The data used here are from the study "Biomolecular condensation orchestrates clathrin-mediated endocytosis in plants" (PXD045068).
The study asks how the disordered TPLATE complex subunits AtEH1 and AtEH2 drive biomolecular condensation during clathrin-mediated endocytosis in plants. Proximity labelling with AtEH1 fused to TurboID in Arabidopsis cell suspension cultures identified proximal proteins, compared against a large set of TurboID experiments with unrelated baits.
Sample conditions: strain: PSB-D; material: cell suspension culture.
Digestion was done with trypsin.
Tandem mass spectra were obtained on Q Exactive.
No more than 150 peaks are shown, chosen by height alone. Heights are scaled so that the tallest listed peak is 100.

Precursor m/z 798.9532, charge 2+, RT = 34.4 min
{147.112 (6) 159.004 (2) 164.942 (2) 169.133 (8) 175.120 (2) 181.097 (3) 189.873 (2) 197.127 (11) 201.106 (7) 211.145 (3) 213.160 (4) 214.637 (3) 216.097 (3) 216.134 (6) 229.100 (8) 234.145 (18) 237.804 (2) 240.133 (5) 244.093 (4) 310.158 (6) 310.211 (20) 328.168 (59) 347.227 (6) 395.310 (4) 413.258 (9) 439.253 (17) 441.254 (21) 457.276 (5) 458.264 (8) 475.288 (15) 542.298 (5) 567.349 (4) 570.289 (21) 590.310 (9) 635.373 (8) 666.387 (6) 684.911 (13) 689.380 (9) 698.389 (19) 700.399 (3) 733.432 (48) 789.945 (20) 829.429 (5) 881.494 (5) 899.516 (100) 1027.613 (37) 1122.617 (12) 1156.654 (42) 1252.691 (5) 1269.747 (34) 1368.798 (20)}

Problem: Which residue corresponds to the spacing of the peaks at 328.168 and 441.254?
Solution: gap=113.086; residue=leucine or isoleucine (L/I); residue mass=113.084

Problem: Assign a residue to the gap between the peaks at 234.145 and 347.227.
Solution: A gap of 113.082 fits leucine or isoleucine (L/I), residue mass 113.084.

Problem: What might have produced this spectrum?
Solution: MPVLEKPLVDQLSK
ID confidence: 0.99

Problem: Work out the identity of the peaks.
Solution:
899.516  y8
328.168  b3
733.432  y13²⁺
1156.654  y10
1027.613  y9
1269.747  y11
441.254  b4
570.289  b5
1368.798  y12
789.945  parent-H2O²⁺
310.211  internal PVL
698.389  b6
234.145  y2
439.253  internal PVLE
475.288  y4
684.911  y12²⁺
1122.617  b10
197.127  internal PV
689.380  y6
413.258  a4
590.310  y5
635.373  y11²⁺
169.133  internal PV-CO
229.100  b2
458.264  y4-NH3
201.106  a2
216.134  y2-H2O
347.227  y3
147.112  y1
310.158  b3-H2O
542.298  a5
457.276  y4-H2O
244.093  internal DQ
567.349  internal PVLEK
213.160  internal VL
211.145  internal PL
216.097  internal DQ-CO

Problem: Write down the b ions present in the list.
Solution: b2, b3, b4, b5, b6 and b10.